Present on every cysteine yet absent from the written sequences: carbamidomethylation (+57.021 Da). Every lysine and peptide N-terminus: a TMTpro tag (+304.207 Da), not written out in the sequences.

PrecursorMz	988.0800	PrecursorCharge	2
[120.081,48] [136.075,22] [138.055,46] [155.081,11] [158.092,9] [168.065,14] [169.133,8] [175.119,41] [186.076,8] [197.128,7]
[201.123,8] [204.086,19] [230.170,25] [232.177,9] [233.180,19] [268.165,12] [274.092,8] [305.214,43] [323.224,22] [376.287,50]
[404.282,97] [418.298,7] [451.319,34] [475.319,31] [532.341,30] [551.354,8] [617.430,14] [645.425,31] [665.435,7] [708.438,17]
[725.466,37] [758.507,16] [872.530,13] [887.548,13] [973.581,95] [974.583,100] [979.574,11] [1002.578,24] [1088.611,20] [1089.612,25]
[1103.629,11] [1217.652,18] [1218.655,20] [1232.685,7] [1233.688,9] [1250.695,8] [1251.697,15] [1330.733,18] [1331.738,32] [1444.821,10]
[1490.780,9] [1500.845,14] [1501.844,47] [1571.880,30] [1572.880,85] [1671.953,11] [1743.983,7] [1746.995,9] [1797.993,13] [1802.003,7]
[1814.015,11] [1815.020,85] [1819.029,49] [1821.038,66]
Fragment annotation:
y(1) 175.12
y(7) 725.47
y(8) 872.53
y(9) 973.58
y(10) 1088.61
y(11) 1217.65
y(12) 1330.73
y(14) 1500.85
y(15) 1571.88
b(1) 404.28
b(2) 475.32
b(3) 532.34
b(4) 645.43
b(5) 758.51
b(6) 887.55
b(7) 1002.58
b(8) 1103.63
b(9) 1250.70
y(1)-NH3 158.09
y(7)-NH3 708.44
b(9)-H2O 1232.69
a(1) 376.29
a(4) 617.43
a(7) 974.58
precursor-NH3(2+) 979.57
internal PG 155.08
internal PGL 268.17
internal PGLLGL 551.35
immonium F 120.08
whole tag 305.21
y(10) 13C 1089.61
y(11) 13C 1218.66
b(9)-H2O 13C 1233.69
First choice: VAGLLEDTFPGLLGLR (very high)
PTMs: only the fixed ones | Molecular formula: C85[13C]7H152N20[15N]2O25 | Error: -1.0 ppm | Bond coverage: 10 of 15 | From protein: Insulin-like growth factor-binding protein complex acid labile subunit (IGFALS, P35858) | Organism: Homo sapiens | Residues the ladder does not order: P10-L15

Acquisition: The sample is from Homo sapiens. Peptides were generated by digestion with trypsin. Instrument used: Orbitrap Exploris 480. Fragmentation used: HCD.